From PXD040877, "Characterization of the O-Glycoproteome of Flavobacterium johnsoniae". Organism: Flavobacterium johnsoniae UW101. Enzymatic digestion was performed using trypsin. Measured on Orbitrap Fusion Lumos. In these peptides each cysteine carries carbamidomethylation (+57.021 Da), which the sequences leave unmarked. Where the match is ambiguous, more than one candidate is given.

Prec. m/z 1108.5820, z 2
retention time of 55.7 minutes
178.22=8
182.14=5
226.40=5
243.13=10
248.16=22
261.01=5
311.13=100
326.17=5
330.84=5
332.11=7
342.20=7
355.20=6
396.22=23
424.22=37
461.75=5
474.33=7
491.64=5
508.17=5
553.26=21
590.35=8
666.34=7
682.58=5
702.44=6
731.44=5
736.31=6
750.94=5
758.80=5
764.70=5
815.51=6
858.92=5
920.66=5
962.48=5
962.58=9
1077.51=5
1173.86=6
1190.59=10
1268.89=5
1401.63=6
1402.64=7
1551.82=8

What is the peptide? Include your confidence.
(pyro)-QAQIELSDEEKFIIDLLTK
Estimated probability: 0.99

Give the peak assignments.
ion	m/z
int(IE)	243.13
y2	248.16
b3	311.13
int(SDE)	332.11
int(IID)	342.20
a4	396.22
b4	424.22
y4	474.33
b5	553.26
b6	666.34
y6	702.44
y7	815.51
y8	962.58
b12	1401.63
b12+i	1402.64

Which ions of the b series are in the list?
b3, b4, b5, b6 and b12.

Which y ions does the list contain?
y2, y4, y6, y7 and y8.

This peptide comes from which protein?
Lysine--tRNA ligase (lysS, A5FIL3), residues 500 to 518.